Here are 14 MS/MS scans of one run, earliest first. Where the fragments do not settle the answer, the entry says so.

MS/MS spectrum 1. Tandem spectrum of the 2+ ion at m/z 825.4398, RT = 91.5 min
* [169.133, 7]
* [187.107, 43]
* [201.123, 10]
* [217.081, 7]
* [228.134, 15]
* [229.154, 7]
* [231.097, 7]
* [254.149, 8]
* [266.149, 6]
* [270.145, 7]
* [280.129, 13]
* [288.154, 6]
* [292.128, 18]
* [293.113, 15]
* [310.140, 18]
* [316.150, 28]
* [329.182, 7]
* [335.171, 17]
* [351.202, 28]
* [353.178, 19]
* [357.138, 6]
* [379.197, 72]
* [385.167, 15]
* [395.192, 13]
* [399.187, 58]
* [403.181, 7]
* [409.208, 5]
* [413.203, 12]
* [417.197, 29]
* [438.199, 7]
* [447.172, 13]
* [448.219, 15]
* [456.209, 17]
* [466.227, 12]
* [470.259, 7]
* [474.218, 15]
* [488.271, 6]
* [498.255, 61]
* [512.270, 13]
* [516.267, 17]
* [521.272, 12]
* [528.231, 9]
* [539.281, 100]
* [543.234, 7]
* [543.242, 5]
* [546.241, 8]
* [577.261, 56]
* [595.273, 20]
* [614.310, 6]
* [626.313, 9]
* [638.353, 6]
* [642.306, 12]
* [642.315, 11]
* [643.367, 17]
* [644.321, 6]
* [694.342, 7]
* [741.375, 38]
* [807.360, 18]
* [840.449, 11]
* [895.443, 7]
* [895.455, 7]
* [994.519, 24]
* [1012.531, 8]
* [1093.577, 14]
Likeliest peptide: VATVPAGSTEVVPGPTPA
Est. probability: 0.60
Fragment annotation: 187.107 = y2, 288.154 = y3, 539.281 = y6, 638.353 = y7, 1012.531 = b11, 270.145 = y3-H2O, 521.272 = y6-H2O, 254.149 = b3-H2O, 895.455 = b10-H2O, 994.519 = b11-H2O, 1093.577 = b12-H2O, 351.202 = internal-VPGP, 353.178 = internal-PGPT, 417.197 = internal-STEV, 543.242 = internal-PAGSTE

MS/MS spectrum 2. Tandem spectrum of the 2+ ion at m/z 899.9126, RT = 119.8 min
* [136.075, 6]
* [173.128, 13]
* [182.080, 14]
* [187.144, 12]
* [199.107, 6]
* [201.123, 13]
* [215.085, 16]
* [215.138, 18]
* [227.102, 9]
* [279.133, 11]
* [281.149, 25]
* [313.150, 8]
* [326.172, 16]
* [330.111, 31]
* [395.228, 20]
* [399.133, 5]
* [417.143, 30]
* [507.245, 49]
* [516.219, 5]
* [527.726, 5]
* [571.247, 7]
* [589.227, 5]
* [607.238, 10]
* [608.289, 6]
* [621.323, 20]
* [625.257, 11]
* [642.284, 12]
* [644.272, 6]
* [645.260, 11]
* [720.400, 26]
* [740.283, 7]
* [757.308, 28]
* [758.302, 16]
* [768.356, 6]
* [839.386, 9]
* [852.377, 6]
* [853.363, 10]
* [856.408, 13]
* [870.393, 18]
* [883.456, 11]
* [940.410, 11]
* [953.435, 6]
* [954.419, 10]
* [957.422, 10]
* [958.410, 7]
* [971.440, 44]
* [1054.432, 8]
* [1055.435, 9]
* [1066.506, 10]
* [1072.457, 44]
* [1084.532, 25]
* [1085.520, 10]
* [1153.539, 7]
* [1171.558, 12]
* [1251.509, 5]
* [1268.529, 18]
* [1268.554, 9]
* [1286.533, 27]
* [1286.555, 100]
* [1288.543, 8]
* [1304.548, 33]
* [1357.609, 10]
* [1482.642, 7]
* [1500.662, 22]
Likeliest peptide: ITPTNSGNADLSDMTVY
Est. probability: 0.90
Fragment annotation: 182.080 = y1, 281.149 = y2, 215.138 = b2, 856.408 = b9, 971.440 = b10, 1084.532 = b11, 1171.558 = b12, 395.228 = b4-H2O, 768.356 = b8-NH3, 839.386 = b9-NH3, 953.435 = b10-H2O, 954.419 = b10-NH3, 1066.506 = b11-H2O, 1153.539 = b12-H2O, 1500.662 = b15-H2O, 187.144 = a2, 313.150 = internal-PTN, 571.247 = internal-PTNSGN, 136.075 = imm(Y)

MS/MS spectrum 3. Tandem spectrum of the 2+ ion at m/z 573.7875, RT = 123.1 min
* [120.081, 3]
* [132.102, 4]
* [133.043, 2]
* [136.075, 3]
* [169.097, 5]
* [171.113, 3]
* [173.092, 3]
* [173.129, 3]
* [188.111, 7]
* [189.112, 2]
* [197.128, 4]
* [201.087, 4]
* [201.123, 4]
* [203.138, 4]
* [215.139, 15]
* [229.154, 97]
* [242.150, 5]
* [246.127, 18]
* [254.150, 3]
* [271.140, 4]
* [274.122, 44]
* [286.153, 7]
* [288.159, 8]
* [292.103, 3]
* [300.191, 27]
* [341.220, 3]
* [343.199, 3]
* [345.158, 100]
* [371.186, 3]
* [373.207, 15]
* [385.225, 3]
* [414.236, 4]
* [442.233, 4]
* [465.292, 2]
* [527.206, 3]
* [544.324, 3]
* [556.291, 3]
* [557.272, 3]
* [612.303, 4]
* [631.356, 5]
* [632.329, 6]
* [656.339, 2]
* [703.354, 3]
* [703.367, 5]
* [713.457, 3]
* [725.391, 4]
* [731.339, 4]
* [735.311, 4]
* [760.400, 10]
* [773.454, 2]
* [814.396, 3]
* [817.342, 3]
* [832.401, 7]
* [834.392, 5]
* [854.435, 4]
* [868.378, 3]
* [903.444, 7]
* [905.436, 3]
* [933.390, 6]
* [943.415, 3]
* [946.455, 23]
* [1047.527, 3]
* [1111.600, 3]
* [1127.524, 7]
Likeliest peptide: VTGEESAAQVR
Est. probability: 0.55
Fragment annotation: 544.324 = y5, 631.356 = y6, 760.400 = y7, 946.455 = y9, 1047.527 = y10, 201.123 = b2, 385.225 = y3-NH3, 173.129 = a2

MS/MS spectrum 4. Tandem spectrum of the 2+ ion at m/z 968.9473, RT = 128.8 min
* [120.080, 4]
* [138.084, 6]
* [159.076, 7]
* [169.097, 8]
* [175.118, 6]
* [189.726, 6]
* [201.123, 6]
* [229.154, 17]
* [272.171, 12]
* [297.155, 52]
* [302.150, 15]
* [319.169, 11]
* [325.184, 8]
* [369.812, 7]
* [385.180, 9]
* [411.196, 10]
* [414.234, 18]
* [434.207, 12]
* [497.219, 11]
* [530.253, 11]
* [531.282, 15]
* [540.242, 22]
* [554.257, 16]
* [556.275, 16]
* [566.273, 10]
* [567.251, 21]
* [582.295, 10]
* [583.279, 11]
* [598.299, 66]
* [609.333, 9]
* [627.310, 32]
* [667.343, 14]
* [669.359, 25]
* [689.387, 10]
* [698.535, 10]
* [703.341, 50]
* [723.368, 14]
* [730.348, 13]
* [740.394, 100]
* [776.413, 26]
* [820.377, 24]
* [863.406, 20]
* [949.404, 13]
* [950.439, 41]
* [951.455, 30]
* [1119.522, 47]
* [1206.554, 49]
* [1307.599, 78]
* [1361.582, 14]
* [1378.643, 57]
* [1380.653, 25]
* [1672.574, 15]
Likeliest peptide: ASN(deam)AGGVATSGLEMQQNSGR as its M+1 isotope
Est. probability: 0.90
Fragment annotation: 175.118 = y1, 319.169 = y3, 820.377 = y7, 949.404 = y8, 1119.522 = y10, 1206.554 = y11, 1307.599 = y12, 1378.643 = y13, 159.076 = b2, 730.348 = b9, 302.150 = y3-NH3, 540.242 = b7-H2O

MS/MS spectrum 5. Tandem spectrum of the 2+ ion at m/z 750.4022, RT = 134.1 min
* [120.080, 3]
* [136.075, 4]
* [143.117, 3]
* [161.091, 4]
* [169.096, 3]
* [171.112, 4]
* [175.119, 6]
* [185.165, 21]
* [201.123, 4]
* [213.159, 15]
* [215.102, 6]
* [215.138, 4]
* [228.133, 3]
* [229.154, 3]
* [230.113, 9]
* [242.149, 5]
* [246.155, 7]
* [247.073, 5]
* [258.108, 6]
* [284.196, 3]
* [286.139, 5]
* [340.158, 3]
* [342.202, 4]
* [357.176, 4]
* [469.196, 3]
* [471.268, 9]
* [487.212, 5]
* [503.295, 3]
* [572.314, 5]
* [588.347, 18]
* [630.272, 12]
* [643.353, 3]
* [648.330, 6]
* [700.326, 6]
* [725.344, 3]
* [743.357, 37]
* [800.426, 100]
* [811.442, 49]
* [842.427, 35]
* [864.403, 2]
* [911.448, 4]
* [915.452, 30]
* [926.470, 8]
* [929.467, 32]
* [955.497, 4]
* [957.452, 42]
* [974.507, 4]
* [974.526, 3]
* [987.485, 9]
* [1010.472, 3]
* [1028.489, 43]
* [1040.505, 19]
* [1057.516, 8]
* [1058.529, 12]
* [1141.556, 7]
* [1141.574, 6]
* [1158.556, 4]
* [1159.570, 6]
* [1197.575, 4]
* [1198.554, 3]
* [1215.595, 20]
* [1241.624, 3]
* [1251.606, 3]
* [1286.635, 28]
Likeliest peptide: IVAGTQEPDGGVVTR as its M+1 isotope
Est. probability: 0.99
Fragment annotation: 175.119 = y1, 588.347 = y6, 800.426 = y8, 929.467 = y9, 1057.516 = y10, 1158.556 = y11, 1215.595 = y12, 1286.635 = y13, 213.159 = b2, 284.196 = b3, 911.448 = b9, 1040.505 = y10-NH3, 1141.556 = y11-NH3, 1197.575 = y12-H2O, 1198.554 = y12-NH3, 185.165 = a2, 228.133 = internal-VAG, 230.113 = internal-AGT

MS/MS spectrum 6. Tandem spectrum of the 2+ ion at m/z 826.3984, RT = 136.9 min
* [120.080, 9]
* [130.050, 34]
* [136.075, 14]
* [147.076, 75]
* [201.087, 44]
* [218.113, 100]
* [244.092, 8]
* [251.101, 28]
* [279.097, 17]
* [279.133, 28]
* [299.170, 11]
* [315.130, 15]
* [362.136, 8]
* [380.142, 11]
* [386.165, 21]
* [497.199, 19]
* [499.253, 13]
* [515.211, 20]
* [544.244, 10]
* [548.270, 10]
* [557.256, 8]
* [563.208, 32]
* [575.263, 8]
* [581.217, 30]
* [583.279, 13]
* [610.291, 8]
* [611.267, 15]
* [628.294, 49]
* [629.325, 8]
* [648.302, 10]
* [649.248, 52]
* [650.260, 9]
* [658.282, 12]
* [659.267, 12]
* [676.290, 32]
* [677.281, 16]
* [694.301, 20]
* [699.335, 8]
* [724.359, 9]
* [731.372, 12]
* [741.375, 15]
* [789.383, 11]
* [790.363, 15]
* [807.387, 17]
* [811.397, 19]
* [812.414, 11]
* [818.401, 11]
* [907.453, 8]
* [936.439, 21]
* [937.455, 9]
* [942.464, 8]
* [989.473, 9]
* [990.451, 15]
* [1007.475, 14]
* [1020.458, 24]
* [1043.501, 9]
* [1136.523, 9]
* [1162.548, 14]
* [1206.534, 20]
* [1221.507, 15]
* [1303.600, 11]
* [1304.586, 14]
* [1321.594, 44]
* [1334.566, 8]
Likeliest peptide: DYTNSIIEAENAIAQ
Est. probability: 0.99
Fragment annotation: 147.076 = y1, 218.113 = y2, 279.097 = b2, 380.142 = b3, 581.217 = b5, 694.301 = b6, 807.387 = b7, 936.439 = b8, 1007.475 = b9, 1136.523 = b10, 1321.594 = b12, 130.050 = y1-NH3, 201.087 = y2-NH3, 499.253 = y5-NH3, 628.294 = y6-NH3, 699.335 = y7-NH3, 362.136 = b3-H2O, 563.208 = b5-H2O, 676.290 = b6-H2O, 677.281 = b6-NH3, 789.383 = b7-H2O, 790.363 = b7-NH3, 989.473 = b9-H2O, 990.451 = b9-NH3, 1303.600 = b12-H2O, 1304.586 = b12-NH3, 251.101 = a2, 244.092 = internal-EN, 299.170 = internal-NAI, 315.130 = internal-AEN, 386.165 = internal-AENA, 136.075 = imm(Y)

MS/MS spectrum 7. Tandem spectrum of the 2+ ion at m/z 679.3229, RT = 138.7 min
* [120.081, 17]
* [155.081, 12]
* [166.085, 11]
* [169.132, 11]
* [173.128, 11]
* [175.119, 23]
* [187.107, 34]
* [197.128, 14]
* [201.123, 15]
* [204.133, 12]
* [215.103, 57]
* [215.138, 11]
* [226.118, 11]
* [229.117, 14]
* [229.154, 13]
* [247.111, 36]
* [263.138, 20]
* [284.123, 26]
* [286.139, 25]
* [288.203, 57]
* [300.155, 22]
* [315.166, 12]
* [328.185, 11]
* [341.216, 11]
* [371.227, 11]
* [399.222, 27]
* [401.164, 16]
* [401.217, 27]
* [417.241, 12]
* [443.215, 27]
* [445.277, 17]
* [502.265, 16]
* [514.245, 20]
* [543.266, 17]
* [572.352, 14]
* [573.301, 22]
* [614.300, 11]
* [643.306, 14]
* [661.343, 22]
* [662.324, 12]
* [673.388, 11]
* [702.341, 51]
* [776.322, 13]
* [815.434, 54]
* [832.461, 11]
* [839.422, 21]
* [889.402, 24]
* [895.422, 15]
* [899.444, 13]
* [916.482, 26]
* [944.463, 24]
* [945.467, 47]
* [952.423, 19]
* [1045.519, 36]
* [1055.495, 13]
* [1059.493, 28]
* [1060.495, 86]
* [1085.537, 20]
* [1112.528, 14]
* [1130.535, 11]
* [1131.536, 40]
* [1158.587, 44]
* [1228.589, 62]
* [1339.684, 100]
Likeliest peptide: AGPADELEATPER as its M+2 isotope
Est. probability: 0.90
Fragment annotation: 175.119 = y1, 401.217 = y3, 502.265 = y4, 573.301 = y5, 702.341 = y6, 815.434 = y7, 944.463 = y8, 1059.493 = y9, 1130.535 = y10, 614.300 = y11++, 226.118 = b3, 1112.528 = y10-H2O, 945.467 = y8 M+1, 1060.495 = y9 M+1, 1131.536 = y10 M+1

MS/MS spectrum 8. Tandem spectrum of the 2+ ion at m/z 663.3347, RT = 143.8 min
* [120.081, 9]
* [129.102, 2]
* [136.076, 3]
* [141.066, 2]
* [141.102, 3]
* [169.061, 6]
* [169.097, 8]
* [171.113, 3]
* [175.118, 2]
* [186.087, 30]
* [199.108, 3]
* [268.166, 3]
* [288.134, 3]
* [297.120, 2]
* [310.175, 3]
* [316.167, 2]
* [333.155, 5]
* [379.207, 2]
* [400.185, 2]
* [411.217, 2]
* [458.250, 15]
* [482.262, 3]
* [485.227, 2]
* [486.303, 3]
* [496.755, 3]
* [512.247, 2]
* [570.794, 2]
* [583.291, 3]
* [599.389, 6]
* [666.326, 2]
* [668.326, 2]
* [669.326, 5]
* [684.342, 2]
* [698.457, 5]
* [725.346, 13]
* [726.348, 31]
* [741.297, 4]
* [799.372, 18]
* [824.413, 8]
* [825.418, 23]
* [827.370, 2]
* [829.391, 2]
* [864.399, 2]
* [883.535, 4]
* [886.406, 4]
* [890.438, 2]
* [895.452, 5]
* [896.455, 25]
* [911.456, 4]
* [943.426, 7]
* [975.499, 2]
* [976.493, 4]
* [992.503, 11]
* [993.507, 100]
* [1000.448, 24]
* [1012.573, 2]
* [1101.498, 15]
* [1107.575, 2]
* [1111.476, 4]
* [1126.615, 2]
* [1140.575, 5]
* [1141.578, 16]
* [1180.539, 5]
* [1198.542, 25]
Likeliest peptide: ANFPAVGGEATYK as its M+1 isotope
Est. probability: 0.99
Fragment annotation: 310.175 = y2, 482.262 = y4, 668.326 = y6, 725.346 = y7, 824.413 = y8, 895.452 = y9, 992.503 = y10, 496.755 = y10++, 186.087 = b2, 333.155 = b3, 129.102 = y1-H2O, 169.061 = b2-NH3, 583.291 = b6-NH3, 268.166 = internal-PAV, 316.167 = internal-FPA, 120.081 = imm(F), 136.076 = imm(Y), 669.326 = y6 M+1, 726.348 = y7 M+1, 825.418 = y8 M+1, 896.455 = y9 M+1, 993.507 = y10 M+1

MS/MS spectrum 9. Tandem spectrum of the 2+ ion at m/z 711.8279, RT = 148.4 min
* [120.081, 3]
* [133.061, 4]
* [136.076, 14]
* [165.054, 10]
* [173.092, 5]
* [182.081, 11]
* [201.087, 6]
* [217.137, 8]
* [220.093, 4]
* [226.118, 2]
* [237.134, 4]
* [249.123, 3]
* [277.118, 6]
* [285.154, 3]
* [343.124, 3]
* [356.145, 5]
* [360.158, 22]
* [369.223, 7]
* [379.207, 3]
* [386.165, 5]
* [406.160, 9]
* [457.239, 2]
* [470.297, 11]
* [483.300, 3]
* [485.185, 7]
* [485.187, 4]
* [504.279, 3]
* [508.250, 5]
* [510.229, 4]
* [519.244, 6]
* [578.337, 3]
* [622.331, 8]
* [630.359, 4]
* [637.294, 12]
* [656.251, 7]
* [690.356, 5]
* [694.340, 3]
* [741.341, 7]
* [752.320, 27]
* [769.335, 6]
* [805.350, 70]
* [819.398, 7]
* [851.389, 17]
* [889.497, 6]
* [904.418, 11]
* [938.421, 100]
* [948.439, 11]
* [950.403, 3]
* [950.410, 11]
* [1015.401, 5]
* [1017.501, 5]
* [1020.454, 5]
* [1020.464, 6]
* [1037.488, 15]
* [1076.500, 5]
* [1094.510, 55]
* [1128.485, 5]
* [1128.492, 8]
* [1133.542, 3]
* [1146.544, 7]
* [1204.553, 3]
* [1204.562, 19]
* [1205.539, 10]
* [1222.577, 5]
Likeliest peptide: FEELVPAMDSER
Est. probability: 0.45
Fragment annotation: 805.350 = y7, 904.418 = y8, 1017.501 = y9, 1146.544 = y10, 277.118 = b2, 406.160 = b3, 519.244 = b4, 249.123 = a2, 120.081 = imm(F)

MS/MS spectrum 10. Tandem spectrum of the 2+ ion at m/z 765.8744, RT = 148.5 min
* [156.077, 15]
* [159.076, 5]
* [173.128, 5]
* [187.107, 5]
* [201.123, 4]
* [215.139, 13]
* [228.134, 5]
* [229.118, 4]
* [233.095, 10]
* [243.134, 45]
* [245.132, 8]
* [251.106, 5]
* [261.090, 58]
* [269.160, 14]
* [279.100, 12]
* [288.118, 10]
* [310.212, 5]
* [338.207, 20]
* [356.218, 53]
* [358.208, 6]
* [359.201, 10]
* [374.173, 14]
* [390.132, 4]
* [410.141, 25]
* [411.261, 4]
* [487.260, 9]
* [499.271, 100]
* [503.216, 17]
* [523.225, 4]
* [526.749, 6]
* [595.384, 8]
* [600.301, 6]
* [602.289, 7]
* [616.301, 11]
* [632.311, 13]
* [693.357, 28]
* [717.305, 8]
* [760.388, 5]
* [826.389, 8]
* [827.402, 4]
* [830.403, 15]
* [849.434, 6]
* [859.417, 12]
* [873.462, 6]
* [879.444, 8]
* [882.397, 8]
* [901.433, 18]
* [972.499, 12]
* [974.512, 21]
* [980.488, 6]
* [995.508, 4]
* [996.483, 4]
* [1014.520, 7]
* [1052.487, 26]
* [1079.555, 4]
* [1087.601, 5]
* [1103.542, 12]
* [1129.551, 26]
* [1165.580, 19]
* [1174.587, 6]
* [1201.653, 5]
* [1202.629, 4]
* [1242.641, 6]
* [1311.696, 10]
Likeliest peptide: SAEIDLAIDQDPSR as its M+1 isotope
Est. probability: 0.90
Fragment annotation: 359.201 = y3, 602.289 = y5, 717.305 = y6, 830.403 = y7, 901.433 = y8, 1014.520 = y9, 1129.551 = y10, 1242.641 = y11, 159.076 = b2, 288.118 = b3

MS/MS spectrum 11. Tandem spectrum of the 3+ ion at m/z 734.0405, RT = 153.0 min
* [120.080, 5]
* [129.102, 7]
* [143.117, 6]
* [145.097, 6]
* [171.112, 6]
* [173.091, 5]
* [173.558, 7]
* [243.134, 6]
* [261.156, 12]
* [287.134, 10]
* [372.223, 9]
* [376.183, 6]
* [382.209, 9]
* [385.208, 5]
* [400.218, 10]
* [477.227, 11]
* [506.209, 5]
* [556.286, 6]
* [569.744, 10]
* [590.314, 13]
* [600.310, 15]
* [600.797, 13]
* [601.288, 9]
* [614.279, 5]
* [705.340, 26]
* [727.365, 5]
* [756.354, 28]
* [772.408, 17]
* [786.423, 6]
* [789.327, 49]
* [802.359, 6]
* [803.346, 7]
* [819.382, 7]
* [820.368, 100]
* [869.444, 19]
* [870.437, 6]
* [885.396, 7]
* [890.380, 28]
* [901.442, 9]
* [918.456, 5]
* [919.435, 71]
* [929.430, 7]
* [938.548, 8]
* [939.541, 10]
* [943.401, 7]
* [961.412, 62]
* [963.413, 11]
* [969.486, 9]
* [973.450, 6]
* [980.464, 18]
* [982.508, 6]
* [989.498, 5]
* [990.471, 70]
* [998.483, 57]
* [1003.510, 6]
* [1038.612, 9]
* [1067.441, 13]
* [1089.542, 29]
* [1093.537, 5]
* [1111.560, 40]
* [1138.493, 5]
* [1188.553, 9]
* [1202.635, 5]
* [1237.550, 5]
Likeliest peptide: AALEQGADIEIVAVN(deam)DLTDNK
Est. probability: 0.99
Fragment annotation: 261.156 = y2, 376.183 = y3, 477.227 = y4, 590.314 = y5, 705.340 = y6, 820.368 = y7, 919.435 = y8, 990.471 = y9, 1089.542 = y10, 1202.635 = y11, 385.208 = b4, 756.354 = b8, 869.444 = b9, 998.483 = b10, 1111.560 = b11, 129.102 = y1-H2O, 802.359 = y7-H2O, 803.346 = y7-NH3, 973.450 = y9-NH3, 980.464 = b10-H2O, 1093.537 = b11-H2O, 143.117 = internal-VA-CO, 171.112 = internal-VA, 243.134 = internal-LE

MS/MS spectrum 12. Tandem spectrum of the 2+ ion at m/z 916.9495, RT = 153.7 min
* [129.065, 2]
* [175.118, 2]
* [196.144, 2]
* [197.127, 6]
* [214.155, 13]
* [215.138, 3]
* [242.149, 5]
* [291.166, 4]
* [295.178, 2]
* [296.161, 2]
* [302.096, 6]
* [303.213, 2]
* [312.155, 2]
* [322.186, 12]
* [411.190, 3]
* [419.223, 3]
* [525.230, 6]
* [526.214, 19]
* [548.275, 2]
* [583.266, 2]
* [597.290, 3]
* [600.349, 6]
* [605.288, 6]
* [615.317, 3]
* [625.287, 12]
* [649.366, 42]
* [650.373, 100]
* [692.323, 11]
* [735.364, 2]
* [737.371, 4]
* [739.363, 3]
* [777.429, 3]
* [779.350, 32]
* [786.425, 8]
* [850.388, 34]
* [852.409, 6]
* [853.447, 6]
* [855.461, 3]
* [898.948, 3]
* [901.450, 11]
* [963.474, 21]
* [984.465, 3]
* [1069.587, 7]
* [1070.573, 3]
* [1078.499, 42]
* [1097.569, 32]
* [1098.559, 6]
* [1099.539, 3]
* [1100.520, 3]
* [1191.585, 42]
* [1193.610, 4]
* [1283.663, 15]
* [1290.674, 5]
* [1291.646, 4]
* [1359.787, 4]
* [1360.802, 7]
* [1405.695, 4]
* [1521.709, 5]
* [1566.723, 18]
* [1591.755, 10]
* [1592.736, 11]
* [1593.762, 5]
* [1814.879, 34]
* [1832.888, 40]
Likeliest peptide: QIADDVLDLASSGEQSGK
Est. probability: 0.99
Fragment annotation: 291.166 = y3, 419.223 = y4, 548.275 = y5, 605.288 = y6, 692.323 = y7, 779.350 = y8, 850.388 = y9, 963.474 = y10, 1078.499 = y11, 1191.585 = y12, 1290.674 = y13, 1405.695 = y14, 1591.755 = y16, 242.149 = b2, 295.178 = b3-H2O, 296.161 = b3-NH3, 411.190 = b4-NH3, 525.230 = b5-H2O, 526.214 = b5-NH3, 625.287 = b6-NH3, 737.371 = b7-H2O, 852.409 = b8-H2O, 214.155 = a2, 1832.888 = parent, 302.096 = internal-ADD

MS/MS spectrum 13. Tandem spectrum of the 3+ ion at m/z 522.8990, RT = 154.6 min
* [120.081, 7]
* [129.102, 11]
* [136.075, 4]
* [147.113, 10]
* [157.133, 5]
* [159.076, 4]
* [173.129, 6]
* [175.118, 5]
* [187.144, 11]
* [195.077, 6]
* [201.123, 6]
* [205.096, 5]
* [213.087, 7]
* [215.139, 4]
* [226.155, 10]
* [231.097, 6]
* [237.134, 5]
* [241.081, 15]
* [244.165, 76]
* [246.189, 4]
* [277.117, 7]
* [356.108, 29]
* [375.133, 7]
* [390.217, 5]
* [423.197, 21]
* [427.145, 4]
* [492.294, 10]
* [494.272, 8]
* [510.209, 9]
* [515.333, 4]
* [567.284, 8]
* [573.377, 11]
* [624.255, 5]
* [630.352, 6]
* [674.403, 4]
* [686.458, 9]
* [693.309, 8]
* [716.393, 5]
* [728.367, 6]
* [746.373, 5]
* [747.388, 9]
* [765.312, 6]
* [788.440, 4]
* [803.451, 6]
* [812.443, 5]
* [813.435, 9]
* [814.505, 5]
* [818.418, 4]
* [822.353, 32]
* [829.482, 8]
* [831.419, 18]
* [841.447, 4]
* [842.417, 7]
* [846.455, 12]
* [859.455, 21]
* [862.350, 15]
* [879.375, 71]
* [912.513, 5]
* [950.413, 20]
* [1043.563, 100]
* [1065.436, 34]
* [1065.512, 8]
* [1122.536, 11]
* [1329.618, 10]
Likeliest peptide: EEDAGPTNHWADPK
Est. probability: 0.90
Fragment annotation: 147.113 = y1, 244.165 = y2, 1065.512 = y9, 1122.536 = y10, 129.102 = y1-H2O, 226.155 = y2-H2O, 241.081 = b2-H2O, 356.108 = b3-H2O, 427.145 = b4-H2O, 231.097 = a2

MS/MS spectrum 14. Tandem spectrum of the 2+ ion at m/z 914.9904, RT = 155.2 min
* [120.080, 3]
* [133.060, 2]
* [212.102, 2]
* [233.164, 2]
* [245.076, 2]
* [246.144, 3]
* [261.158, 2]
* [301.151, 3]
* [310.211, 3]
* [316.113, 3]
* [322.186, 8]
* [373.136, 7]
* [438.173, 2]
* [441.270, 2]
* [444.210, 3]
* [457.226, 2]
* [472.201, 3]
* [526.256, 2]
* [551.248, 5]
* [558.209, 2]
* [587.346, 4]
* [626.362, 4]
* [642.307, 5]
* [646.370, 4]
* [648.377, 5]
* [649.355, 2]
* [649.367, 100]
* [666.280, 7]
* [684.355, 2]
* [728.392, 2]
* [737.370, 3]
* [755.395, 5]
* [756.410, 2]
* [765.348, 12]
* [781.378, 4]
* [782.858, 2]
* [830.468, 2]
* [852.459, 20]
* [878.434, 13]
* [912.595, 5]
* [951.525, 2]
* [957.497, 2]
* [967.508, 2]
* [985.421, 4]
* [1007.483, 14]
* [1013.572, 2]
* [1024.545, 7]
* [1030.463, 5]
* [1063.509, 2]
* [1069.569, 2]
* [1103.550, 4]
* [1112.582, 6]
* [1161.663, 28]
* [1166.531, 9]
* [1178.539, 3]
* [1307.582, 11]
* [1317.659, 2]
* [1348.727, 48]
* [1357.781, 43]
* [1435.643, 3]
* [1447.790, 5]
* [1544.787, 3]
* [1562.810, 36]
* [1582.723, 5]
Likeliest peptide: DEAGVPVPLVPEPGVPTR
Est. probability: 0.85
Fragment annotation: 626.362 = y6, 755.395 = y7, 852.459 = y8, 951.525 = y9, 1161.663 = y11, 1357.781 = y13, 245.076 = b2, 316.113 = b3, 373.136 = b4, 472.201 = b5, 551.248 = b6-H2O, 444.210 = a5, 310.211 = internal-VPL

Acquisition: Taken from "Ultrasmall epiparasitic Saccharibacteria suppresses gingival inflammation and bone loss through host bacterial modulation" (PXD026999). Sample origin: Schaalia odontolytica. The study asks how association with the ultrasmall epibiont Saccharibacteria (TM7) changes its host bacterium Schaalia odontolytica XH001 and its ability to induce periodontal inflammation. Cell wall proteomes of XH001 cultures with and without the TM7 epibiont (5 biological replicates each) were compared by nanoLC-MS/MS. enzyme=trypsin. Acquired on Orbitrap Fusion.